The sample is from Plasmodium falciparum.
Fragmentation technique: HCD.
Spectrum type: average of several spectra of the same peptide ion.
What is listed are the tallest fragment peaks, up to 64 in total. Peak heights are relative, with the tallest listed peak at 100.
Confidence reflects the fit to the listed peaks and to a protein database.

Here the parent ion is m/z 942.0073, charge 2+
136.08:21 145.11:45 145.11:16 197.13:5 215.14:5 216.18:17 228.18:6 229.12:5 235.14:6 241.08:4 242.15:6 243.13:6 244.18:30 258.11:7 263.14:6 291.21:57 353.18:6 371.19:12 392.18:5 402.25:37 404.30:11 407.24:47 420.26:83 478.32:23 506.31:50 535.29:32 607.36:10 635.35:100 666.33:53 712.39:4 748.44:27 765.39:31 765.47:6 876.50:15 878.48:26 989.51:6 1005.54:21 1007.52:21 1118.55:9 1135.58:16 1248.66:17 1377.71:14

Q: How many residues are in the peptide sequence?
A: Length: 13 residues.

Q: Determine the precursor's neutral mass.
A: Evaluating 2 × (m/z − 1.00728) gives 1882.000 Da.

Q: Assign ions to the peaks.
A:
136.08 → Imm-Y
145.11 → intact tag
215.14 → internal-EL-CO
216.18 → a1
229.12 → internal-VE
235.14 → internal-YV-CO
242.15 → internal-LQ
243.13 → internal-EL
244.18 → b1
258.11 → internal-QE
263.14 → internal-YV
291.21 → y1
353.18 → internal-ELQ-H2O
371.19 → internal-ELQ
392.18 → internal-YVE
402.25 → y2-H2O
407.24 → b2
420.26 → y2
478.32 → a3
506.31 → b3
535.29 → y3
607.36 → a4
635.35 → b4
666.33 → y4
748.44 → b5
765.39 → y5
876.50 → b6
878.48 → y6
989.51 → y7-H2O
1005.54 → b7
1007.52 → y7
1118.55 → y8-NH3
1135.58 → y8
1248.66 → y9
1377.71 → y10

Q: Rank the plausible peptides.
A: (itraq4)-VYVELQELVMDEK(itraq4) (confident)

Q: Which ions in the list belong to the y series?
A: y1, y2, y3, y4, y5, y6, y7, y8, y9 and y10.